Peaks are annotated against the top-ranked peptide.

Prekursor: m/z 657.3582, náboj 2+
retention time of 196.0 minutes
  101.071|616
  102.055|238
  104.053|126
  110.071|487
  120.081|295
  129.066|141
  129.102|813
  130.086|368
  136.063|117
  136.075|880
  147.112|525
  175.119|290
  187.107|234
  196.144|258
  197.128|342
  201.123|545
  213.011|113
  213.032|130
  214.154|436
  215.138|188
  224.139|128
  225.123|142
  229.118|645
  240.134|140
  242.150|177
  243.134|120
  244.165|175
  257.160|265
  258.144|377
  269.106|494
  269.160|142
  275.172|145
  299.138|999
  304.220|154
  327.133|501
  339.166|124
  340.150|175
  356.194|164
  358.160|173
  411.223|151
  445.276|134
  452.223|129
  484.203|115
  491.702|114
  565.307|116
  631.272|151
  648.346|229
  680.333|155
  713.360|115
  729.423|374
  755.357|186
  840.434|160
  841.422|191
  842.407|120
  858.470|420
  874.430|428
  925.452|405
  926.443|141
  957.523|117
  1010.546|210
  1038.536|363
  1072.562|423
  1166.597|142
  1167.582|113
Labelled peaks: y1 +R = 175.119 | y6 = 729.423 | y7 +E = 858.470 | y9 +DV = 1072.562 | b2 +QI = 242.150 | b2-18 = 224.139 | b2-17 = 225.123 | b3-18 = 339.166 | b3-17 = 340.150 | a1 = 101.071 | a2 = 214.154 | prec-18^2 = 648.346 | imm(E) = 102.055
Peptide candidates:
  QIDVEAQEILR: 0.99
Modifications: none; Share of listed intensity explained: 21%; Measured neutral mass: 1312.702 Da; Residues the ladder does not order: Q1-I2, D3-V4, A6-L10

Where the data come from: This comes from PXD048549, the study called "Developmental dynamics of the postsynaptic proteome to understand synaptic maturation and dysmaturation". Species in the dataset: Callithrix jacchus and Mus musculus. Sample details: health: normal; time: adult; extract: postsynaptic density fraction. Proteolysis: trypsin. The instrument was Q Exactive HF-X, and the fragmentation method was HCD.